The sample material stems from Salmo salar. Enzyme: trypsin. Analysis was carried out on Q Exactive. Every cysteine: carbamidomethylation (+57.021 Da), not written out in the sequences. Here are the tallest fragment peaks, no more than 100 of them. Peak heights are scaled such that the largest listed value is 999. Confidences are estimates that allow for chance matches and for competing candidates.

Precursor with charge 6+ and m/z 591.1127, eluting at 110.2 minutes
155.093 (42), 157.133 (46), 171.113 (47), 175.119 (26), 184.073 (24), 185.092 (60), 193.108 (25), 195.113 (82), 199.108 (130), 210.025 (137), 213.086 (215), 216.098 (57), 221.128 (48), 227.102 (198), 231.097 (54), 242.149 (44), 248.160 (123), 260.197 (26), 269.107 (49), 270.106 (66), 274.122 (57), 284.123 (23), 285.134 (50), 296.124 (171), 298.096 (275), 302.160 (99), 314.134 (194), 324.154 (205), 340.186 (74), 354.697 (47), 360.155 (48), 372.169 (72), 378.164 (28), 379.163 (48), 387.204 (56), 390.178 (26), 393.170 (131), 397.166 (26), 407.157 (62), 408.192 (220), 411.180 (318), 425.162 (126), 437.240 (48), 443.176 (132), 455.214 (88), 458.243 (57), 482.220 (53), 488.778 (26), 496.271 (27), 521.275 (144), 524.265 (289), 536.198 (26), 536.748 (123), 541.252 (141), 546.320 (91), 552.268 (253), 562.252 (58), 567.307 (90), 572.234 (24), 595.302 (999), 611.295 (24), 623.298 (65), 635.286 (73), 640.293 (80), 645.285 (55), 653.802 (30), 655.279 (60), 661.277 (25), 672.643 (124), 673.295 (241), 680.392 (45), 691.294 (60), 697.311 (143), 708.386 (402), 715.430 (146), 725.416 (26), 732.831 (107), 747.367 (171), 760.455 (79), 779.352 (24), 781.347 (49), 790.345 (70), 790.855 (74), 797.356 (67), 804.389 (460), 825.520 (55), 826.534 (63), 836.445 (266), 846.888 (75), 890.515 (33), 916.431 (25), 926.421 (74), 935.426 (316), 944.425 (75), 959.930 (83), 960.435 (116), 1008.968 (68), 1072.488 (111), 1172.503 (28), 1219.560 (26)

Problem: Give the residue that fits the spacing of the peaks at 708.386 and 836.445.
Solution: The gap comes to 128.059. The residue that fits is glutamine (Q), residue mass 128.059.

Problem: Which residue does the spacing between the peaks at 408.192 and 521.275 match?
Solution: Observed difference: 113.083. Matching residue: leucine or isoleucine (L/I). Residue mass: 113.084.

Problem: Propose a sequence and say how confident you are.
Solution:
1) HCILAIQPDTEFTPPELDASSFHMGPELCTK [99%]

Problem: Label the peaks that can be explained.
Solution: 171.11 = int. TP-CO; 185.09 = int. PD-CO; 195.11 = int. PP; 199.11 = int. TP; 213.09 = int. PD; 227.10 = int. PE; 231.10 = int. TE; 242.15 = int. IQ; 248.16 = y2; 269.11 = int. HM; 274.12 = int. CI; 284.12 = int. GPE; 285.13 = int. FH; 296.12 = int. PDT-H2O; 298.10 = b2; 314.13 = int. PDT; 324.15 = int. PPE; 340.19 = int. PEL; 354.70 = b6^2; 360.16 = int. TEF-H2O; 372.17 = int. SFH; 378.16 = int. TEF; 387.20 = int. CIL; 390.18 = y3-H2O; 393.17 = b3-H2O; 408.19 = y3; 411.18 = b3; 437.24 = int. PPEL; 443.18 = int. PDTE; 455.21 = int. PELD; 458.24 = b8-H2O^2; 496.27 = a4; 521.28 = y4; 524.27 = b4; 536.75 = y9^2; 552.27 = int. PPELD; 567.31 = a5; 595.30 = b5; 623.30 = int. PPELDA; 640.29 = y17^3; 645.29 = y11-NH3^2; 653.80 = y11^2; 672.64 = y18^3; 680.39 = a6; 691.29 = int. PDTEFT; 697.31 = y12^2; 708.39 = b6; 732.83 = y13^2; 747.37 = y6; 781.35 = y14-H2O^2; 790.35 = y14^2; 804.39 = y7; 836.45 = b7; 846.89 = y15^2; 916.43 = b16-H2O^2; 935.43 = y8; 959.93 = y17^2; 960.44 = y17^2 isotope; 1072.49 = y9; 1219.56 = y10

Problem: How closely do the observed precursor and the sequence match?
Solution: Computed m/z 591.1133, giving -1.1 ppm error.

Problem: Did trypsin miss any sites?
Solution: Missed cleavages: none.

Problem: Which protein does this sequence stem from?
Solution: Albumin 1 (alb1, P21848), residues 509 to 539; number of other genes with the same peptide: 1.